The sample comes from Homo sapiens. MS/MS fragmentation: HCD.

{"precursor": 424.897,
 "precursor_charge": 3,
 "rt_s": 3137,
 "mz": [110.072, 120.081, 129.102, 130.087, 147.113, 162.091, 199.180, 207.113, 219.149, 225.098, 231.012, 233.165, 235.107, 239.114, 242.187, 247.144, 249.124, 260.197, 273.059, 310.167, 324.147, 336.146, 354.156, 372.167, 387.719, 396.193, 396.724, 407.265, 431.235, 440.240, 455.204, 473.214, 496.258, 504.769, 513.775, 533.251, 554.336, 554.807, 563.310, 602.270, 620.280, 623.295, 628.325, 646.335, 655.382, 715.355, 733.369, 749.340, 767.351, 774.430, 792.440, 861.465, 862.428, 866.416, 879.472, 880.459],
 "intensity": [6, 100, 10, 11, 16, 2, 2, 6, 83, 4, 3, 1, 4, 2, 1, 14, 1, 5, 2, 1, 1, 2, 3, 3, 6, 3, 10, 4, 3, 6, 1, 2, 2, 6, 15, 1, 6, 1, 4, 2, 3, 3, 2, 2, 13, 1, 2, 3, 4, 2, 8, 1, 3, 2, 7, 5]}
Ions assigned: y1 147.113, y2 260.197, y3 407.265, y4 554.336, y5 655.382, y6 792.440, y6++ 396.724, y7 879.472, y7++ 440.240, y8++ 513.775, y9++ 563.310, b2 247.144, b7 866.416, y1-H2O 129.102, y1-NH3 130.087, y2-H2O 242.187, y6-H2O 774.430, y6-H2O++ 387.719, y7-H2O 861.465, y7-H2O++ 431.235, y8-H2O++ 504.769, a2 219.149, FS-CO internal 207.113, SH internal 225.098, FS internal 235.107, HT internal 239.114, TF internal 249.124, FSH-H2O internal 354.156, FSH internal 372.167, TFF internal 396.193, FSHT internal 473.214, HTFF internal 533.251, Imm-H 110.072, Imm-F 120.081
Proposed peptide: FVFSHTFFIK
Confidence: 99%
Mods: none
Backbone bonds with an ion: 9 of 9
Protein: Folliculin (FLCN, Q8NFG4)
Residues whose order the peaks leave open: none